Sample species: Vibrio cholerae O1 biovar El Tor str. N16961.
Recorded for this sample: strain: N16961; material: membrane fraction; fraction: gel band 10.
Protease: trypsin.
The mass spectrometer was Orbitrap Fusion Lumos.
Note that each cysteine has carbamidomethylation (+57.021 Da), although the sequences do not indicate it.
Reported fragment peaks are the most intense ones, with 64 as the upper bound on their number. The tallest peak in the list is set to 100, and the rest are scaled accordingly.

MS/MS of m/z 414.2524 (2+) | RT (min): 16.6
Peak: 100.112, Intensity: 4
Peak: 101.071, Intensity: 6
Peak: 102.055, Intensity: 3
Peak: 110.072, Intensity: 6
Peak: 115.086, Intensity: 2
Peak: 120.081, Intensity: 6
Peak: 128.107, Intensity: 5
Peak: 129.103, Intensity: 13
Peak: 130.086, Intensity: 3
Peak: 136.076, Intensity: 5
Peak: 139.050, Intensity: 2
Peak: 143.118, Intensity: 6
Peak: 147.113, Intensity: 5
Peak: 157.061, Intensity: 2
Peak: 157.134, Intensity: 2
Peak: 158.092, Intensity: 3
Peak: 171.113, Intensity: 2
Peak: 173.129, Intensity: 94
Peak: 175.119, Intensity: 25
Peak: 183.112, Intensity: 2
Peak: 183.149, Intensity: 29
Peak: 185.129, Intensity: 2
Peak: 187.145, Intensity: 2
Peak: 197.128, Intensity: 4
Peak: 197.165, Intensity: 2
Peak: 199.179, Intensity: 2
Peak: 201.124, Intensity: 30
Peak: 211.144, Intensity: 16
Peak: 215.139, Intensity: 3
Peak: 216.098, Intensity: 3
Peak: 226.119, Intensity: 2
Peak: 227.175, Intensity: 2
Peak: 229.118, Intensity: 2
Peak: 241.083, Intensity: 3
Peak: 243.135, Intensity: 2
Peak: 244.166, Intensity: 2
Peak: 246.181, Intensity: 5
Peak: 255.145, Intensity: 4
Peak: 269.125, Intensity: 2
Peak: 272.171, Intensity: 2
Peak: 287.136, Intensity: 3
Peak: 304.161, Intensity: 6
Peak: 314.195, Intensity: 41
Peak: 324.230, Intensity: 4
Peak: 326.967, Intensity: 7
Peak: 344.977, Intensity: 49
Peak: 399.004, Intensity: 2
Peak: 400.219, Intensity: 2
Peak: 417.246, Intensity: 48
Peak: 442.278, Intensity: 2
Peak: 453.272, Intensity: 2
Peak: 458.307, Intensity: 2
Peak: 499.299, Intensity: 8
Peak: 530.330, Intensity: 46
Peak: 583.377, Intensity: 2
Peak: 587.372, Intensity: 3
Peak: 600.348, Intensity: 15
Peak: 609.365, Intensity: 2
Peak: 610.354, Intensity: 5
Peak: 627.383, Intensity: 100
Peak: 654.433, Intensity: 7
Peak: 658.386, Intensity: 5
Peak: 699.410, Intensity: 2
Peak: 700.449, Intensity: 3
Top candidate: TVPLIER (confidence 99%)
Molecular formula: C37H66N10O11; Error: -1.2 ppm; Explained intensity: 69%; Backbone bonds with an ion: 5 of 6; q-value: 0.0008; Source protein: Polyphosphate kinase (ppk, Q9KU07); Organism: Vibrio cholerae; Precursor neutral mass: 826.490 Da
Annotation:
102.055: immonium E
158.092: y1-NH3
173.129: a2
175.119: y1
183.112: b2-H2O
183.149: int. PL-CO
197.128: int. VP
199.179: int. LI-CO
201.124: b2
211.144: int. PL
215.139: int. IE-CO
227.175: int. LI
243.135: int. IE
287.136: y2-NH3
304.161: y2
314.195: y5(2+)
324.230: int. PLI
400.219: y3-NH3
417.246: y3
453.272: int. PLIE
530.330: y4
610.354: y5-NH3
627.383: y5